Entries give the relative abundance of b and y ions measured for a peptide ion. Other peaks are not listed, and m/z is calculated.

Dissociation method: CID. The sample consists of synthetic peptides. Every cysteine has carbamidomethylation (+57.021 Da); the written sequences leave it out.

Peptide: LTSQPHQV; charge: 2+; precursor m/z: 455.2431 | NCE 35
215.1390(410) (b2)
246.1448(40) (y2)
332.6743(10) (b6 2+)
348.1772(170) (y6 2+)
383.2037(80) (y3)
396.7036(220) (b7 2+)
398.7010(80) (y7 2+)
430.2296(340) (b4)
480.2565(820) (y4)
527.2824(40) (b5)
608.3151(80) (y5)
664.3413(110) (b6)
695.3471(1000) (y6)
792.3999(30) (b7)
796.3948(90) (y7)

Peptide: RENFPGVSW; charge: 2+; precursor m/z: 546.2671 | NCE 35
205.0972(250) (y1)
274.1348(40) (b4 2+)
292.1292(750) (y2)
391.1976(20) (y3)
400.1939(80) (b3)
444.2221(100) (b8 2+)
448.2191(10) (y4)
644.3151(10) (b5)
692.3402(30) (y6)
701.3365(30) (b6)
800.4050(1000) (b7)
887.4370(460) (b8)

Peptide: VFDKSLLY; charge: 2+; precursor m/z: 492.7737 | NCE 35
182.0812(460) (y1)
247.1441(330) (b2)
295.1652(130) (y2)
362.1711(90) (b3)
402.2367(100) (b7 2+)
443.2395(40) (y7 2+)
577.2980(10) (b5)
623.3763(60) (y5)
690.3821(150) (b6)
738.4033(990) (y6)
803.4662(1000) (b7)
885.4716(130) (y7)

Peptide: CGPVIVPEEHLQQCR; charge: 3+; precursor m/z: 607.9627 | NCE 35
218.0594(64) (b2)
315.1122(51) (b3)
414.1806(115) (b4)
421.2085(26) (y6 2+)
463.2082(26) (y3)
485.7298(115) (y7 2+)
527.2646(180) (b5)
559.7686(13) (b10 2+)
591.2668(64) (y4)
598.7775(705) (y9 2+)
626.3331(90) (b6)
648.3117(1000) (y10 2+)
704.8537(833) (y11 2+)
754.3879(141) (y12 2+)
802.9143(885) (y13 2+)
831.4250(77) (y14 2+)
841.4097(26) (y6)
852.4284(26) (b8)
970.4523(13) (y7)
1196.5477(51) (y9)

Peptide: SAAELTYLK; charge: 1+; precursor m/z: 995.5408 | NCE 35
359.1561(94) (b4)
423.2602(528) (y3)
472.2402(245) (b5)
524.3079(792) (y4)
573.2878(321) (b6)
637.3920(868) (y5)
736.3512(679) (b7)
766.4345(302) (y6)
837.4716(340) (y7)
849.4352(1000) (b8)
908.5088(94) (y8)

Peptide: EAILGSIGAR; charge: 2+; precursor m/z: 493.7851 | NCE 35
175.1190(30) (y1)
201.0870(90) (b2)
246.1561(50) (y2)
303.1775(330) (y3)
314.1711(180) (b3)
337.2032(60) (y7 2+)
393.7452(130) (y8 2+)
416.2616(180) (y4)
427.2551(170) (b4)
484.2766(220) (b5)
503.2936(170) (y5)
560.3151(1000) (y6)
571.3086(20) (b6)
673.3992(460) (y7)
684.3926(30) (b7)
741.4141(10) (b8)
786.4832(90) (y8)

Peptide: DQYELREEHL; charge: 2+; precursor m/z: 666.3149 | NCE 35
244.0928(70) (b2)
269.1608(80) (y2)
398.2034(60) (y3)
407.1561(40) (b3)
527.2460(30) (y4)
536.1987(50) (b4)
544.7722(160) (y8 2+)
600.7676(1000) (b9 2+)
608.8015(380) (y9 2+)
649.2828(50) (b5)
683.3471(110) (y5)
796.4312(160) (y6)
805.3839(60) (b6)
925.4738(140) (y7)
934.4265(190) (b7)
1063.4691(410) (b8)
1088.5371(150) (y8)
1200.5280(20) (b9)

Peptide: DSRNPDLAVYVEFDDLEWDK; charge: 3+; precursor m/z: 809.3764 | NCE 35
262.1397(70) (y2)
343.1486(10) (b6 2+)
345.6765(10) (y5 2+)
359.1674(10) (b3)
403.1900(20) (y6 2+)
435.2092(50) (b8 2+)
448.2191(440) (y3)
473.2103(30) (b4)
484.7434(100) (b9 2+)
534.2377(30) (y8 2+)
566.2751(310) (b10 2+)
570.2631(20) (b5)
577.2617(380) (y4)
598.7590(20) (y9 2+)
615.8093(290) (b11 2+)
648.2932(60) (y10 2+)
680.3306(440) (b12 2+)
685.2900(30) (b6)
690.3457(120) (y5)
729.8248(130) (y11 2+)
753.8648(280) (b13 2+)
779.3590(120) (y12 2+)
798.3741(60) (b7)
868.8917(80) (b15 2+)
869.4112(130) (b8)
871.4196(40) (y14 2+)
920.3996(300) (y7)
925.4338(550) (b16 2+)
928.9331(40) (y15 2+)
968.4796(270) (b9)
977.4595(20) (y16 2+)
989.9551(1000) (b17 2+)
1034.4810(20) (y17 2+)
1067.4680(410) (y8)
1082.9948(540) (b18 2+)
1131.5430(130) (b10)
1140.5082(430) (b19 2+)
1156.0475(20) (y19 2+)
1196.5106(260) (y9)
1230.6113(50) (b11)
1295.5790(110) (y10)
1359.6539(20) (b12)
1458.6423(70) (y11)